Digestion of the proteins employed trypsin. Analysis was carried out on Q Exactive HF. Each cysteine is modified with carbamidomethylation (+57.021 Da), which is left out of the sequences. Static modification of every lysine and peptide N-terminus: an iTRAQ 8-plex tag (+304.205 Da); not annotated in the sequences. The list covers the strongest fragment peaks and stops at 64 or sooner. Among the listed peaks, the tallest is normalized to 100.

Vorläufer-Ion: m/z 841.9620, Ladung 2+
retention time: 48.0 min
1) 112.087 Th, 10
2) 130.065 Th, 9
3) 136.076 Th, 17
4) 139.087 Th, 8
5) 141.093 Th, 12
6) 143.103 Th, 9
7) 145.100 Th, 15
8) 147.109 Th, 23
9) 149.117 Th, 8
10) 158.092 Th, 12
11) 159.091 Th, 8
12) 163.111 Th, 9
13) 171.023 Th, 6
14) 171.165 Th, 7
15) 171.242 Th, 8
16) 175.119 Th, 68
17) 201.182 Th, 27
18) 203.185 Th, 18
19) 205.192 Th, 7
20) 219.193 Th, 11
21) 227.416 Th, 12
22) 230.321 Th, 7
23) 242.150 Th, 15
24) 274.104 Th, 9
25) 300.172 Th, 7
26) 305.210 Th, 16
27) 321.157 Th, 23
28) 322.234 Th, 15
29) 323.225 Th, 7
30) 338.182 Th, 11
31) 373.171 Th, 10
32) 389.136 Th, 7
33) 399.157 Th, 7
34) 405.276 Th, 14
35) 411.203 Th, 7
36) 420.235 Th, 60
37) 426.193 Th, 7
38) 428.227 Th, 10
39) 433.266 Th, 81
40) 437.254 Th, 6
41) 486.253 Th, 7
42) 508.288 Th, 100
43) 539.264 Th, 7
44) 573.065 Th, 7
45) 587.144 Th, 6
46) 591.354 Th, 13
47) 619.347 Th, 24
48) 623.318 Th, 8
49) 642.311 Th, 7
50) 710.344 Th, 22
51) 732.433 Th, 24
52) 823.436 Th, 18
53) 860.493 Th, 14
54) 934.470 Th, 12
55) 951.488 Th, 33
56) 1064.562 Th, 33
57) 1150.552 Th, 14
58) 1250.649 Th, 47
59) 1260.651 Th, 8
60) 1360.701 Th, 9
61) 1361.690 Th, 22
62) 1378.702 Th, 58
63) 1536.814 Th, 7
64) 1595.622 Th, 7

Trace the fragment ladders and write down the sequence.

The precursor sits at m/z 841.9620 with charge 2+, so the neutral mass is 1681.909 Da.

y ladder from the C-terminus, baseline water + proton = 19.018:
y1 175.119: +156.101 = R
y2 338.182: +163.063 = Y
y3 437.254: +99.072 = V
y4 508.288: +71.034 = A
y5 623.318: +115.030 = D
y6 710.344: +87.026 = S
y7 823.436: +113.092 = L/I
y8 951.488: +128.052 = Q
y9 1064.562: +113.074 = L/I
y10 1250.649: +186.087 = W
What remains between the final y ion and the whole peptide (MH+)? 432.27 = Q with the terminal +304.21

b series, N-terminal residue first, counted from a proton (1.007):
b1 433.266: +432.259 = Q with the terminal +304.21
b2 619.347: +186.081 = W
b3 732.433: +113.086 = L/I
b4 860.493: +128.060 = Q

Matched peptide: QWIQISDAVYR. Calculated mass: 1681.909 Da. These steps cannot tell L from I.

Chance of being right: 0.99
Ions assigned: 508.288 is y4; 433.266 is b1; 175.119 is y1; 1250.649 is y10; 1064.562 is y9; 951.488 is y8; 619.347 is b2; 732.433 is b3; 321.157 is y2-NH3; 710.344 is y6; 823.436 is y7; 136.076 is immonium Y; 242.150 is IQ internal; 860.493 is b4; 405.276 is a1; 591.354 is a2; 158.092 is y1-NH3; 934.470 is y8-NH3; 338.182 is y2; 373.171 is SDAV internal; 112.087 is immonium R-NH3; 428.227 is WIQ internal; 274.104 is SDA internal; 159.091 is immonium W; 623.318 is y5; 300.172 is WI internal; 437.254 is y3